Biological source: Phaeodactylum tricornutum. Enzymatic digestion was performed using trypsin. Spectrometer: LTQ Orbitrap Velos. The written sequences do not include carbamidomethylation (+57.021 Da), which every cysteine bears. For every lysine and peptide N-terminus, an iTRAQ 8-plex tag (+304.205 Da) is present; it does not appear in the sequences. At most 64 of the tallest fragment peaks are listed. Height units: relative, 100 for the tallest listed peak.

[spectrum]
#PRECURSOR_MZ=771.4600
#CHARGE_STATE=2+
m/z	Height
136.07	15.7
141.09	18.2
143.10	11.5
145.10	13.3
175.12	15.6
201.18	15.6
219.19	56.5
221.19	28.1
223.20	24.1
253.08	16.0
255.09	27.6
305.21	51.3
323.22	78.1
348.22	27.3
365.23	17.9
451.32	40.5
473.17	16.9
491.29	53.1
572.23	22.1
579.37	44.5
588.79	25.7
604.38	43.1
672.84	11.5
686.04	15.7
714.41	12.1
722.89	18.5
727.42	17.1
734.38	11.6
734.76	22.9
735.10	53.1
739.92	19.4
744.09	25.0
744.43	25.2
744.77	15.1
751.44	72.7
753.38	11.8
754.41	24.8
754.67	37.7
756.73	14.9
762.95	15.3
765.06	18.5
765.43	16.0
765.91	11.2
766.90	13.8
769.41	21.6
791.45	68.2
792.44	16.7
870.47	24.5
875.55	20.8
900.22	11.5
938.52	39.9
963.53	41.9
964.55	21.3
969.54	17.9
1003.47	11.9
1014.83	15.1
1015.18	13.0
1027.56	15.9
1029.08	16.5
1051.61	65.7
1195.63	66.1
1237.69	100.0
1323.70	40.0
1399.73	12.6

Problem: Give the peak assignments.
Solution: y1 +K 451.32, y2 +Q 579.37, y4 +PD 791.45, y5 +F 938.52, y6 +L 1051.61, b1 +W 491.29, b2 +L 604.38, b3 +F 751.44, b5 +PD 963.53, cleaved tag 305.21

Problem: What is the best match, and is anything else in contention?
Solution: WLFPDQK - fairly high

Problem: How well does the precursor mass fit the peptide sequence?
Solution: By calculation the m/z is 771.4504, which means an error of +12.4 ppm.

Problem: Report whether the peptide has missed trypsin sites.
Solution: The peptide contains none.